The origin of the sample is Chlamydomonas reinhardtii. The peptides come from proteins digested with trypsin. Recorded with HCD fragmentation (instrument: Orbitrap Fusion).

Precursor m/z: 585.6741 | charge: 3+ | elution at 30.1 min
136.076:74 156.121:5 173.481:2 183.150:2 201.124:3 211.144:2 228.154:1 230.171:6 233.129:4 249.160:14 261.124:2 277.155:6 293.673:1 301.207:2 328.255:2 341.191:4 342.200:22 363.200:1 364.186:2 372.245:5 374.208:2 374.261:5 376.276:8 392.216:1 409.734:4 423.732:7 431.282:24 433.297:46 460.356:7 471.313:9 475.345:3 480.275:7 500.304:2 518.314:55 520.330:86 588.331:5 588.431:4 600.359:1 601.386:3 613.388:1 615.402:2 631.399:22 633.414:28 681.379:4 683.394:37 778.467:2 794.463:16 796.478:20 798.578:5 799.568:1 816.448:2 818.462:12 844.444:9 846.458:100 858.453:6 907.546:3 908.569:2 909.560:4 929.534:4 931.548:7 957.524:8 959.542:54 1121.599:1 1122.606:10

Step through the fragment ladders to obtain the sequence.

The precursor appears at m/z 585.6741 with charge 3+; its neutral mass is 1754.000 Da.

The y ions, taken from the C-terminus, build up from water plus a proton (19.018):
y1 376.276: +357.258 = K(+229.16)
y2 433.297: +57.021 = G
y3 520.330: +87.033 = S
y4 633.414: +113.084 = L/I
y5 796.478: +163.064 = Y
y6 909.560: +113.082 = L/I
MH+ minus the last y ion: 845.45 = a gap, left open

Take a proton (1.007) as the start and read the b series from the N-terminus:
b1 301.207: +300.200 = A with the terminal +229.16
b2 372.245: +71.038 = A
b3 471.313: +99.068 = V
b5 683.394: +212.081 = a gap that fits D + P (order open)
b6 846.458: +163.064 = Y
b7 959.542: +113.084 = L/I
b8 1122.606: +163.064 = Y

These singly charged ions give only part of the sequence: (+229.16)-AAV[212.081 Da]YLYLSGK(+229.16). Any L could be I.

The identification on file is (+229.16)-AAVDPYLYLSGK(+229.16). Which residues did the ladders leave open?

The gap of 212.081 is DP, calculated 212.080.
Whole peptide: calculated 1754.002 Da, measured 1754.000.

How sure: 0.99
Fragment annotation: 136.076 (immonium Y), 201.124 (internal LS), 230.171 (intact tag), 233.129 (internal PY-28), 249.160 (internal YL-28), 261.124 (internal PY), 277.155 (internal YL), 301.207 (b1), 364.186 (internal YLS), 372.245 (b2), 374.208 (internal PYL), 376.276 (y1), 433.297 (y2), 471.313 (b3), 520.330 (y3), 615.402 (y4-18), 633.414 (y4), 683.394 (b5), 778.467 (y5-18), 796.478 (y5), 818.462 (a6), 846.458 (b6), 909.560 (y6), 931.548 (a7), 959.542 (b7), 1122.606 (b8)
Looks chimeric with: (+229.16)-ALADNSGVPLLVK(+229.16) (3+, m/z 585.70): 475.345 (y2), 588.431 (y3), 600.359 (b4), 858.453 (b7), 957.524 (b8)